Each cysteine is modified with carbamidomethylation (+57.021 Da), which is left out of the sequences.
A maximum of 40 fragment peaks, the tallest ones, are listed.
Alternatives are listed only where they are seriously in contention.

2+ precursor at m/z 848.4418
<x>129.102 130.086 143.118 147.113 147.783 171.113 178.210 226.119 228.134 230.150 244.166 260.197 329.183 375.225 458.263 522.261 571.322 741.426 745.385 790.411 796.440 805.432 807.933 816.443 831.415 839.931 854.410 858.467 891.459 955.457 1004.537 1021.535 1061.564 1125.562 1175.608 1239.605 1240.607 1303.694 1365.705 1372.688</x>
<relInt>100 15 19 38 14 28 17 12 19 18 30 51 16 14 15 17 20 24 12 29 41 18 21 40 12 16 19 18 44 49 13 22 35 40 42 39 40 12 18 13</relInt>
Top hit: VAGTKNGITGFQM(ox)DIK
Confidence: almost certain
Elemental formula: C73H122N20O24S
Monoisotopic mass: 1694.8662 Da
Precursor error: +1.7 ppm
Bond coverage: 11 of 15
Measured neutral mass: 1694.869 Da
Peak identities: y1-H2O 129.102 | y1-NH3 130.086 | a2 143.118 | y1 147.113 | b2 171.113 | b3 228.134 | internal TK 230.150 | y2 260.197 | b4 329.183 | y3 375.225 | y4-CH4SO 458.263 | y4 522.261 | b6 571.322 | b8 741.426 | y7-CH4SO 790.411 | p-CH4SO++ 816.443 | p-NH3++ 839.931 | y7 854.410 | y8-CH4SO 891.459 | y8 955.457 | y9-CH4SO 1004.537 | y10-CH4SO 1061.564 | y10 1125.562 | y11-CH4SO 1175.608 | y11 1239.605 | y11 13C 1240.607 | y12-CH4SO 1303.694 | b14-CH4SO 1372.688

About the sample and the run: This sample is of Borreliella burgdorferi origin. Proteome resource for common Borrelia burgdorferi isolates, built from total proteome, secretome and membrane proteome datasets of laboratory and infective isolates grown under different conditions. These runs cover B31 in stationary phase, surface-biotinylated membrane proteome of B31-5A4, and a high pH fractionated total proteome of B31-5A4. Conditions of this sample: run type: fraction series; strain: B31-5A4; extract: total proteome, high pH reversed-phase fractionation; fraction: fraction 10.